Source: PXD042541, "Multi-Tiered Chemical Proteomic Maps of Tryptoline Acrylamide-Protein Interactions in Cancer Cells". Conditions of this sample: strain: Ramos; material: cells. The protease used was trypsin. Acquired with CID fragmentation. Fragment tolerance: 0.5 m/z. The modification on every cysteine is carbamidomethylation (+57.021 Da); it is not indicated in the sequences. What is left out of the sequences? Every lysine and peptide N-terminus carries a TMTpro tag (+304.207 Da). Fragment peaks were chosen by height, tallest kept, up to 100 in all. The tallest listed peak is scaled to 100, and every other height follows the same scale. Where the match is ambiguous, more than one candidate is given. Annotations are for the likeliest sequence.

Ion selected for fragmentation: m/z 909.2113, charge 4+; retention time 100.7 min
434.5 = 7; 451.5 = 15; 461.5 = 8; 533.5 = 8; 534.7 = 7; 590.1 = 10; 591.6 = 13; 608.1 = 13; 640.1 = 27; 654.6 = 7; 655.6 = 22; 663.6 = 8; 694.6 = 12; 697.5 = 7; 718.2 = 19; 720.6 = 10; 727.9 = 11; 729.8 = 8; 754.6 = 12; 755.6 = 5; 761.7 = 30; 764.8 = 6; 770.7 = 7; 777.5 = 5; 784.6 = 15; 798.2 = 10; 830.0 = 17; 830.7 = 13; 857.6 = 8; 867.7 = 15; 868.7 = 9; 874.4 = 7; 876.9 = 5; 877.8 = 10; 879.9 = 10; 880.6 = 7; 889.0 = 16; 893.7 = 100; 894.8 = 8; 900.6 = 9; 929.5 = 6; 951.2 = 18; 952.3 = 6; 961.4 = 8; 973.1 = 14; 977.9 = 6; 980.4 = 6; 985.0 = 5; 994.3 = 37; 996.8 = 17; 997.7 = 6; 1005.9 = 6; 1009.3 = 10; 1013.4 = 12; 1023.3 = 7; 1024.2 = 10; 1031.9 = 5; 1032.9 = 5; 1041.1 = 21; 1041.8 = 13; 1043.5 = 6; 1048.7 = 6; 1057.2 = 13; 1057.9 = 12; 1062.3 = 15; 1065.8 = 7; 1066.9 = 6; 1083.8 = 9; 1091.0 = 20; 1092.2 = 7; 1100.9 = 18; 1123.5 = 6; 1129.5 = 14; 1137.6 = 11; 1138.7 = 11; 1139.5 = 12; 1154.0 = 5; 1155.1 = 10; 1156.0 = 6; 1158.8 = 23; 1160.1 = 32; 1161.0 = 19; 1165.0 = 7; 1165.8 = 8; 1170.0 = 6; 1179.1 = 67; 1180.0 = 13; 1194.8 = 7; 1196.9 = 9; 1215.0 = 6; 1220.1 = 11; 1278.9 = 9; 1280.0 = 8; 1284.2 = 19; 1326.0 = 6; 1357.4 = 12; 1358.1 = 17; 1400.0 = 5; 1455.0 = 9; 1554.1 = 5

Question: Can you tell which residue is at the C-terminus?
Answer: Lysine, K.

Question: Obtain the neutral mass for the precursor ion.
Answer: 3632.816 Da, found by subtracting 1.00728 from the m/z and multiplying the difference by 4.

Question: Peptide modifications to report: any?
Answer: Yes, report oxidation on M25.

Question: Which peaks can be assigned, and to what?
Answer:
451.5	y1 +K
655.6	y3 +GM[Oxidation]
784.6	y4 +E
461.5	y5 2+ +H
591.6	y7 2+ +IF
1278.9	y8 +P
640.1	y8 2+
718.2	y10 2+ +GV
761.7	y11 2+ +S
961.4	y14 2+ +VYH
1041.1	y15 2+ +C
1091.0	y16 2+ +V
1220.1	y18 2+ +EE
697.5	b3 +TYQ
754.6	b4 +G
867.7	b5 +L
996.8	b6 +E
1083.8	b7 +S
1196.9	b8 +L
1326.0	b9 +E
1455.0	b10 +E
1554.1	b11 +V
1057.2	b15 2+
1100.9	b16 2+ +S
1129.5	b17 2+ +G
1179.1	b18 2+ +V
1357.4	b21 2+ +PIF
755.6	b4 iso1
868.7	b5 iso1
997.7	b6 iso1
1280.0	y8 iso1

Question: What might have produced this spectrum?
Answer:
- TYQGLESLEEVCVYHSGVPIFHEGM[Oxidation]K | 99%